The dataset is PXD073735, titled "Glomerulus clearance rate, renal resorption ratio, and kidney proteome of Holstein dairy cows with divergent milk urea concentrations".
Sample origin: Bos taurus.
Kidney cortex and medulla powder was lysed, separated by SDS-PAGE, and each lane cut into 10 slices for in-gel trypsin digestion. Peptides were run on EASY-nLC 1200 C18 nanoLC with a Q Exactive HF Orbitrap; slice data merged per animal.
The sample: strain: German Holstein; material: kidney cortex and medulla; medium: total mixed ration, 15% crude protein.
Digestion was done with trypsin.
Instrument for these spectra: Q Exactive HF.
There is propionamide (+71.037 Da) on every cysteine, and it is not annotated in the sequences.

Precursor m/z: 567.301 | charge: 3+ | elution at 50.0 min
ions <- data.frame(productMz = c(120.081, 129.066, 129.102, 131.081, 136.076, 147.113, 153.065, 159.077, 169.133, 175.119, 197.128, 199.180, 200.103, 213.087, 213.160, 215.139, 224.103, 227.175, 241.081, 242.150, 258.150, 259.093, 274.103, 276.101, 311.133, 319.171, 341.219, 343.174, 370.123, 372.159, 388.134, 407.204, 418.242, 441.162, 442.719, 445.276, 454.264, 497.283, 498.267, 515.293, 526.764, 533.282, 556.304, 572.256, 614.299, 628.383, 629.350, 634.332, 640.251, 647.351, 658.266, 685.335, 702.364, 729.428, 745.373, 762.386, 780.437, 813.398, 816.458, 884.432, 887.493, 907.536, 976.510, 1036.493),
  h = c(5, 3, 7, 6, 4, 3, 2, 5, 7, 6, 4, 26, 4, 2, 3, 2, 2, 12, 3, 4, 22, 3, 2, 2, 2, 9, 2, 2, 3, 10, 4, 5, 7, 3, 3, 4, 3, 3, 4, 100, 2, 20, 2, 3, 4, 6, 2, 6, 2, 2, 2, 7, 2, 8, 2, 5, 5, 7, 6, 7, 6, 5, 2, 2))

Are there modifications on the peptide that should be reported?
Nope.

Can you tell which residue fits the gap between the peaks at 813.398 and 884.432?
Subtraction gives 71.034, which matches the residue mass of alanine (A) (71.037).

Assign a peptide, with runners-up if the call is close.
LIEEEAQASTIPVGSR
Confidence: 0.99

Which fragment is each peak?
AS-28 internal = 131.08, AS internal = 159.08, PV-28 internal = 169.13, y1 = 175.12, PV internal = 197.13, a2 = 199.18, AQ internal = 200.10, TI internal = 215.14, b2 = 227.18, EE-18 internal = 241.08, y5(2+) = 258.15, EE internal = 259.09, y3 = 319.17, EEE-18 internal = 370.12, EEE internal = 388.13, y4 = 418.24, y5-18 = 497.28, y5-17 = 498.27, y5 = 515.29, b5 = 614.30, y6 = 628.38, b6 = 685.34, y7 = 729.43, b7 = 813.40, y8 = 816.46, b8 = 884.43, y9 = 887.49